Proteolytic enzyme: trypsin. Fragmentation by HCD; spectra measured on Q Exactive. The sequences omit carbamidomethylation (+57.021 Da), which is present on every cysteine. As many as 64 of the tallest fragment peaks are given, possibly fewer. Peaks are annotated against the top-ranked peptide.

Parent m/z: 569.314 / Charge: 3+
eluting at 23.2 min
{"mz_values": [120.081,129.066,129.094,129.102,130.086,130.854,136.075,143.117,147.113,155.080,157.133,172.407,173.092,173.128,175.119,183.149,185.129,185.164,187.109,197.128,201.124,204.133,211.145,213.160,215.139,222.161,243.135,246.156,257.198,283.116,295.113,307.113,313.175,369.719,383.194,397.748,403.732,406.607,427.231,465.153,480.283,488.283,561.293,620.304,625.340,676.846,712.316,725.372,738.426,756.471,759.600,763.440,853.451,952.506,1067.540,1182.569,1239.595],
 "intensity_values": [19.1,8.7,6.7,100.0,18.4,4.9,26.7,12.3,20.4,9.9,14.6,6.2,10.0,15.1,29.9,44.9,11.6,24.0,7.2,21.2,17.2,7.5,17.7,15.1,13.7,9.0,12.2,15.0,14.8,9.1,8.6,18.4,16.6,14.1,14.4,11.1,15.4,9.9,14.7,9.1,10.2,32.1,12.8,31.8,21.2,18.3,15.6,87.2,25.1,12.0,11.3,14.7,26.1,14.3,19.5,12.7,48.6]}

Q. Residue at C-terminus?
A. Arginine, symbol R.

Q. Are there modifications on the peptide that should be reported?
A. No modification to report.

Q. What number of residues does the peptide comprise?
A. Peptide length = 15 residues.

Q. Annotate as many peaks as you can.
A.
175.119	y1
246.156	y2
488.283	y4
625.340	y5
313.175	y5²⁺
738.426	y6
369.719	y6²⁺
853.451	y7
427.231	y7²⁺
1067.540	y9
1182.569	y10
1239.595	y11
620.304	y11²⁺
676.846	y12²⁺
725.372	y13²⁺
257.198	b2
129.102	b2²⁺
157.133	int. IA-CO
183.149	int. PL-CO
185.129	int. IA
211.145	int. PL
215.139	int. EI-CO
243.135	int. EI
383.194	int. PLGD

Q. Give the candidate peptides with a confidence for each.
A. KKPLGDDVDLHEIAR
Confidence in the match: confident, 99%

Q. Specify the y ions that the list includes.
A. y1, y2, y4, y5, y6, y7, y9, y10, y11, y12 and y13.